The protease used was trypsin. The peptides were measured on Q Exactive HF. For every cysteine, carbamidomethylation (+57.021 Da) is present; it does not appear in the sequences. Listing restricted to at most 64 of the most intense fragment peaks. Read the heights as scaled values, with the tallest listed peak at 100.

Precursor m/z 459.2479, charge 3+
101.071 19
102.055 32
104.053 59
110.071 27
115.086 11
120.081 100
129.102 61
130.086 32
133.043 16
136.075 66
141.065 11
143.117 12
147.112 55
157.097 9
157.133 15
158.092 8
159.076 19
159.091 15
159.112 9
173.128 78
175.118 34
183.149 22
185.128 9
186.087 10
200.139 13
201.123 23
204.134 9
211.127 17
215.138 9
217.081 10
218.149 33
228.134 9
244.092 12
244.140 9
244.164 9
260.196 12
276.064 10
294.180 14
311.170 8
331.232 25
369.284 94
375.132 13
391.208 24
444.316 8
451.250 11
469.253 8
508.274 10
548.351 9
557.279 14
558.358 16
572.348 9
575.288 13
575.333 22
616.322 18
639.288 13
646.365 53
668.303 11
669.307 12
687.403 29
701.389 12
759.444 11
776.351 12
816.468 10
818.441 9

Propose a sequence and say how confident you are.
SIQGATMENILAK (0.99)

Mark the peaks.
y1+ = 147.112, y2+ = 218.149, y3+ = 331.232, y4+ = 444.316, y5+ = 558.358, y6+ = 687.403, y7+ = 818.441, b2+ = 201.123, y1-H2O+ = 129.102, y1-NH3+ = 130.086, y2-H2O+ = 200.139, b3-H2O+ = 311.170, a2+ = 173.128, int MEN = 375.132, immonium Q = 101.071, immonium E = 102.055, immonium M = 104.053

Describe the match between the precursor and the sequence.
The computed m/z is 459.2465; the error is therefore +3.0 ppm.

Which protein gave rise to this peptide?
Large ribosomal subunit protein eL24 (LOC116303605, A0A6P8IQ63, Actinia tenebrosa), residues 81 to 93.

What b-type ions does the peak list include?
b2.

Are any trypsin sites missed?
No, none.